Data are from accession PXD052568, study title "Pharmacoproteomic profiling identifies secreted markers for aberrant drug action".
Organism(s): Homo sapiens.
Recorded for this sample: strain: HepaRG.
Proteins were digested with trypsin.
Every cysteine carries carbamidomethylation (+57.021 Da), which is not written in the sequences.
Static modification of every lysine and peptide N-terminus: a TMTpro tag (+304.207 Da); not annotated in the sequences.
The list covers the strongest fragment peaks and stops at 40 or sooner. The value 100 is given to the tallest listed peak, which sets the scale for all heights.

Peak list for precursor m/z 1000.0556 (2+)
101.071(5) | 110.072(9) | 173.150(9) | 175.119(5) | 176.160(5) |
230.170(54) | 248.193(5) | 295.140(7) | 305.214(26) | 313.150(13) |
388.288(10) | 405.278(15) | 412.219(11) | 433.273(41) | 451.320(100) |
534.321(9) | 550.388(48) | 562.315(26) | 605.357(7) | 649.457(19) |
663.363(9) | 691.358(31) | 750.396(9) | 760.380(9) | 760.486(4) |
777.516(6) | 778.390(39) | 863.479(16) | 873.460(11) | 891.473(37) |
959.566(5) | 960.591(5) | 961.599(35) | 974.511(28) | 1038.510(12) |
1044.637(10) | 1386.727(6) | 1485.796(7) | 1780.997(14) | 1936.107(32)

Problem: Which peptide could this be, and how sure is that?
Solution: QEESLM(ox)PSQVVK (confident)

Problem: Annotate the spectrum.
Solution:
ion	m/z
imm(Q)	101.071
internal-PSQ-H2O	295.140
intact tag	305.214
internal-PSQ	313.150
a1	405.278
internal-PSQV	412.219
b1	433.273
y1	451.320
a2	534.321
y2	550.388
b2	562.315
y3	649.457
a3	663.363
b3	691.358
a4	750.396
b4-H2O	760.380
y4-NH3	760.486
y4	777.516
b4	778.390
a5	863.479
b5-H2O	873.460
b5	891.473
y6	961.599
b6-CH4SO	974.511
b6	1038.510
y7-CH4SO	1044.637

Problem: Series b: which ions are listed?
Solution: b1, b2, b3, b4, b5 and b6.